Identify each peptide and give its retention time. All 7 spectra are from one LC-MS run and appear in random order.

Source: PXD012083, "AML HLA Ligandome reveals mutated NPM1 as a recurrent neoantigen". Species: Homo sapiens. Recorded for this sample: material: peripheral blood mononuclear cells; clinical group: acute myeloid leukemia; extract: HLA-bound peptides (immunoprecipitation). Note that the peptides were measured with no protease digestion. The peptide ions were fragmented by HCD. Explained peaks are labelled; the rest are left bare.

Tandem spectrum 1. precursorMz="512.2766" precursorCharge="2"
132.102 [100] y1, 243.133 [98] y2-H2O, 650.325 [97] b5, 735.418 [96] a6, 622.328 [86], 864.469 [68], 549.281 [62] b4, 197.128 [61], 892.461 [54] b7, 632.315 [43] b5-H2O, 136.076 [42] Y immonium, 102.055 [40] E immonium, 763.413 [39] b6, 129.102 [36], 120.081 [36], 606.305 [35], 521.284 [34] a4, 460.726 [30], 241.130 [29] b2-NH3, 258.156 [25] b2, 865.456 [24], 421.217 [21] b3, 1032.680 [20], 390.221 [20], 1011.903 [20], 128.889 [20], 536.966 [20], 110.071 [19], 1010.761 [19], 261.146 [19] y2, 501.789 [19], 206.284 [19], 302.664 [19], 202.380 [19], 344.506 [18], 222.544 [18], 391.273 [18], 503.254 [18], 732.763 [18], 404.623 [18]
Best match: TRYQTLEL
Posterior probability: 99%
RT: 89.7 min

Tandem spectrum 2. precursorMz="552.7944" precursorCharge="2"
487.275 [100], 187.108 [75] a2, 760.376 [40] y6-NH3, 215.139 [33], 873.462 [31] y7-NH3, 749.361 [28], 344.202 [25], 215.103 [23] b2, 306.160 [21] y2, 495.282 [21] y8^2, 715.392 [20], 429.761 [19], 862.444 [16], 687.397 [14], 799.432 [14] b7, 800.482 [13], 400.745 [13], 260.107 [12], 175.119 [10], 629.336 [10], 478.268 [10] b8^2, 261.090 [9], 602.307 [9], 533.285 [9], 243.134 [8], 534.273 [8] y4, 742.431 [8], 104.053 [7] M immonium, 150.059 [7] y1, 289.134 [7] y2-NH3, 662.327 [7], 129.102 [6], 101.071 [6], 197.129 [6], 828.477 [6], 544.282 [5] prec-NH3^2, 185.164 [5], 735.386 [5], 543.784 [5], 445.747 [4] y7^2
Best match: DVISRIDRM
Posterior probability: 99%
RT: 88.6 min

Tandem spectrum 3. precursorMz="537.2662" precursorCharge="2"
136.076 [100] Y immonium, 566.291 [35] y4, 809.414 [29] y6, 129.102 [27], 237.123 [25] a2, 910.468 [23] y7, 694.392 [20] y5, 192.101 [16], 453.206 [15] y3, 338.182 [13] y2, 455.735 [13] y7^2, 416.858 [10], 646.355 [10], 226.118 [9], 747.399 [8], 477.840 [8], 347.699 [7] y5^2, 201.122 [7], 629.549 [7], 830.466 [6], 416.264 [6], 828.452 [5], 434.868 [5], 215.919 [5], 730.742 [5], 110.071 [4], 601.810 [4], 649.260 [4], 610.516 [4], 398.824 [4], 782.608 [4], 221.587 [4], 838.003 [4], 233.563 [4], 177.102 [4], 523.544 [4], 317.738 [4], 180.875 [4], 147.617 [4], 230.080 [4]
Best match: YTDKIDRY
Posterior probability: 99%
RT: 47.4 min

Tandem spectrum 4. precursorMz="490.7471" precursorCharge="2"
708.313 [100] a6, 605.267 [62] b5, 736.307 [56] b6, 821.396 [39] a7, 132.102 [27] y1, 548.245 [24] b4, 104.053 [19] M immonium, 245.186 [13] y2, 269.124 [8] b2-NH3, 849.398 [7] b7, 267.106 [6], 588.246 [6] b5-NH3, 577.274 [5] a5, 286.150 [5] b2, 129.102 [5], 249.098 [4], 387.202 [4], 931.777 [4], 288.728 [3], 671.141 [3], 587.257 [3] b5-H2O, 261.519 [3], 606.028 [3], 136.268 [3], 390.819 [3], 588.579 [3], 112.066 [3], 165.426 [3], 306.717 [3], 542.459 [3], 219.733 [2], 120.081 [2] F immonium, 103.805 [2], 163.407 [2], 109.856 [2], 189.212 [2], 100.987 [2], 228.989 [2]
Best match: ERFDGMLL
Posterior probability: 99%
RT: 116.4 min

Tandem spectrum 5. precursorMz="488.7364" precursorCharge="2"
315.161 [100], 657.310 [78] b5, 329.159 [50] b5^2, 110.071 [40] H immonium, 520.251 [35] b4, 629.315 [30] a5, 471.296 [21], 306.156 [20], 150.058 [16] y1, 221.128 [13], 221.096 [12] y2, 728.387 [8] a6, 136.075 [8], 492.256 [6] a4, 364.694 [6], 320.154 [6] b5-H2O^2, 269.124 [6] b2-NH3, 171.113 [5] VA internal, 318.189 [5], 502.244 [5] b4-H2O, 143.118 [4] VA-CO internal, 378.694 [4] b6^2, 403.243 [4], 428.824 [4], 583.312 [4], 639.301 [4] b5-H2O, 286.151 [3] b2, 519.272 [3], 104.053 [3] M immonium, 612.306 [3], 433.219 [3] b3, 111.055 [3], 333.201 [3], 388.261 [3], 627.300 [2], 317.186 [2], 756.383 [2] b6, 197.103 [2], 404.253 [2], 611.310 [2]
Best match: ERFSHVAM
Posterior probability: 99%
RT: 51.1 min

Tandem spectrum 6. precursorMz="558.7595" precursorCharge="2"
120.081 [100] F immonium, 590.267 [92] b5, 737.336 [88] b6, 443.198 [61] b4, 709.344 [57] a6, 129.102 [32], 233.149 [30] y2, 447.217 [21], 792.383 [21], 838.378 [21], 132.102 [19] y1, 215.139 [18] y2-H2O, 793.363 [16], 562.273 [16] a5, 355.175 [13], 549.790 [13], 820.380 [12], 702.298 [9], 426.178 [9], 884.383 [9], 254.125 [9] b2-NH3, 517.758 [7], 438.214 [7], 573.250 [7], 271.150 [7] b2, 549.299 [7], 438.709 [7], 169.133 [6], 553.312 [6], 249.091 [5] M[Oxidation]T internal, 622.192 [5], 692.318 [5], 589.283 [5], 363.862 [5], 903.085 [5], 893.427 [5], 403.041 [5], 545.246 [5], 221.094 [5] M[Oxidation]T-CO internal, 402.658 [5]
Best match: NRGDFFM[Oxidation]TL
Posterior probability: 99%
RT: 112.1 min

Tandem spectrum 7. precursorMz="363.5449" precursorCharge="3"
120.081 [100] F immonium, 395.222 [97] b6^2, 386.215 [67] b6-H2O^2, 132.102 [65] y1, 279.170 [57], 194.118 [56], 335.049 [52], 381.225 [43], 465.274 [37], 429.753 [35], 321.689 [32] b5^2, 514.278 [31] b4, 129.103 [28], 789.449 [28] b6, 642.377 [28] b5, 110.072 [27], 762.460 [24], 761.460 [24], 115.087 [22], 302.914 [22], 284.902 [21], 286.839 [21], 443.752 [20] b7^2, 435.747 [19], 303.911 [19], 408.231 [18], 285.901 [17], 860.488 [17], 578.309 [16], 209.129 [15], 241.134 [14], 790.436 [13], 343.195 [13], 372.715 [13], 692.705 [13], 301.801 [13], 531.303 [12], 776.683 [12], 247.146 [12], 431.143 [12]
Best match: NRKDKFPAI
Posterior probability: 98%
RT: 53.6 min